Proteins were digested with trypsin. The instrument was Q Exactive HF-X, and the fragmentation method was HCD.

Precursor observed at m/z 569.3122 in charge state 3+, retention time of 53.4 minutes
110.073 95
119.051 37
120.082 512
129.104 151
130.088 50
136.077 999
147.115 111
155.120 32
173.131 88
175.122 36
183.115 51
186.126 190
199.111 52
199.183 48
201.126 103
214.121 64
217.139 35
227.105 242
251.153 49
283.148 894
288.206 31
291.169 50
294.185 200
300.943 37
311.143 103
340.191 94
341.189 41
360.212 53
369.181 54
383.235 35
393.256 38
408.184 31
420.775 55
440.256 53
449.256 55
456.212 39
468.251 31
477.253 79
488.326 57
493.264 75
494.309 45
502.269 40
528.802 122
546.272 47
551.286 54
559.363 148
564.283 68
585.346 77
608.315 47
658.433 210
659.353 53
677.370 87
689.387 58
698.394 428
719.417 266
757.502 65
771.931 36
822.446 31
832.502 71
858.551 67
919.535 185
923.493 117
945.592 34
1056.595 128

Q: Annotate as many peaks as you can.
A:
110.07,Imm-H
120.08,Imm-F
129.10,y1-H2O
130.09,y1-NH3
136.08,Imm-Y
147.12,y1
173.13,SL-CO internal
183.12,SL-H2O internal
199.11,PE-CO internal
201.13,SL internal
227.11,PE internal
251.15,IH internal
283.15,a2
294.19,y2
311.14,b2
340.19,PEI internal
360.21,y6^2+
393.26,y3
440.26,LPQT internal
477.25,PEIH internal
494.31,y4
528.80,y9^2+
564.28,PEIHS internal
585.35,y10^2+
677.37,PEIHSL internal
689.39,y12-H2O^2+
698.39,y12^2+
719.42,y6
771.93,y13^2+
832.50,y7
919.54,y8
1056.60,y9

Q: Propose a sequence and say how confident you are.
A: YFPEIHSLPQTVFK
ID confidence: almost certain, 99%

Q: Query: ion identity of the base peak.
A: Ion Imm-Y is the peak at m/z 136.077: the immonium ion of tyrosine.

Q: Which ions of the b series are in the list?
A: b2.

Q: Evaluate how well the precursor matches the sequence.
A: Calculation gives m/z 569.3031, hence an error of +15.9 ppm.